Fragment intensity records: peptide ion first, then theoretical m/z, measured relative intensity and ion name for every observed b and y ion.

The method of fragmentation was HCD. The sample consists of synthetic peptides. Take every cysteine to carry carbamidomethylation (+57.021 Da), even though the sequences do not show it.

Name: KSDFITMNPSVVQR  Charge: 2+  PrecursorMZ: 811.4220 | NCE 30
175.119:15 [y1] 216.134:8 [b2] 303.178:20 [y2] 331.161:100 [b3] 402.246:74 [y3] 478.230:47 [b4] 501.314:23 [y4] 561.268:1 [b10++]
588.346:70 [y5] 591.314:24 [b5] 685.399:67 [y6] 692.361:10 [b6] 799.442:42 [y7] 823.402:9 [b7] 930.483:36 [y8] 937.445:7 [b8]
1031.530:100 [y9] 1144.614:31 [y10] 1220.598:3 [b11] 1291.683:15 [y11] 1319.666:2 [b12] 1406.710:12 [y12] 1493.742:16 [y13]

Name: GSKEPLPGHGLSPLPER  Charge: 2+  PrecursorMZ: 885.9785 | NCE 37
145.061:2 [b2] 175.119:16 [y1] 273.156:9 [b3] 304.162:1 [y2] 401.214:13 [y3] 402.198:32 [b4] 499.251:5 [b5] 503.277:15 [y9++]
580.315:27 [y11++] 580.807:13 [b12++] 611.351:18 [y5] 612.335:7 [b6] 636.857:2 [y12++] 685.383:3 [y13++] 685.875:3 [b14++] 698.383:16 [y6]
811.467:6 [y7] 868.489:36 [y8] 1005.548:12 [y9] 1062.569:12 [y10] 1159.622:100 [y11] 1160.606:42 [b12] 1272.706:9 [y12] 1369.759:62 [y13]
1370.743:38 [b14] 1498.801:4 [y14]

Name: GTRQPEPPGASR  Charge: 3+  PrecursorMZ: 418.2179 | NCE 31
158.092:1 [b3++] 159.076:3 [b2] 175.119:6 [y1] 222.122:3 [b4++] 244.135:24 [y5++] 270.648:17 [b5++] 292.661:56 [y6++] 315.178:12 [b3]
333.188:2 [y3] 335.169:10 [b6++] 383.696:6 [b7++] 390.210:20 [y4] 443.236:38 [b4] 487.262:100 [y5] 540.289:5 [b5] 547.789:2 [y10++]
584.315:79 [y6] 669.331:45 [b6] 766.384:1 [b7]